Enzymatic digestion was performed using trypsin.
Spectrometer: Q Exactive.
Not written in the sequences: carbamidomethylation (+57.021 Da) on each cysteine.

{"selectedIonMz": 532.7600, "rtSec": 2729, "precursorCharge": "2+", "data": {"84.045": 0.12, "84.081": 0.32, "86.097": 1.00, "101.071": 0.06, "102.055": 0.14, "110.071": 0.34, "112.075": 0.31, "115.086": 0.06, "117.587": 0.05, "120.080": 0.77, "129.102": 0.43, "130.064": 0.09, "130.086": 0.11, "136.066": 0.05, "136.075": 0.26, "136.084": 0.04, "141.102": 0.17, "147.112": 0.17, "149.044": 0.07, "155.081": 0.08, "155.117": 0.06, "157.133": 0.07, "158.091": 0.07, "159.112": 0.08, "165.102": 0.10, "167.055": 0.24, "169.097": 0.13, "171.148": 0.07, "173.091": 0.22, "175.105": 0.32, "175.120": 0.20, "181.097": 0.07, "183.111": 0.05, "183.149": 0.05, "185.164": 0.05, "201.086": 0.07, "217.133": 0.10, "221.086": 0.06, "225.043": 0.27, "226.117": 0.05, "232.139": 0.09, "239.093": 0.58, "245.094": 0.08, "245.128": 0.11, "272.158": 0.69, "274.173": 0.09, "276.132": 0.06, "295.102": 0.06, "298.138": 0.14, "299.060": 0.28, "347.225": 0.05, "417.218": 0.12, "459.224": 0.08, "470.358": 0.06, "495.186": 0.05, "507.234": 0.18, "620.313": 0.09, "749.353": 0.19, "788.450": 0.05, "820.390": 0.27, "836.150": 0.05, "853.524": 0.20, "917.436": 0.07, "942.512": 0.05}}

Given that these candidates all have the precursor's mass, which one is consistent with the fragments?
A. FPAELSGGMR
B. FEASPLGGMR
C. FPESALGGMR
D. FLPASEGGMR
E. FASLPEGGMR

A fits best.

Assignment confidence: 0.99
Identified fragments:
  86.10 imm. L/I
  120.08 imm. F
  820.39 y8
  175.12 y1
  749.35 y7
  507.23 y5
  102.06 imm. E
  298.14 PAE internal
  84.05 imm. E-H2O
  245.13 b2
  217.13 a2
  620.31 y6
  459.22 y9++
  917.44 y9
  158.09 y1-NH3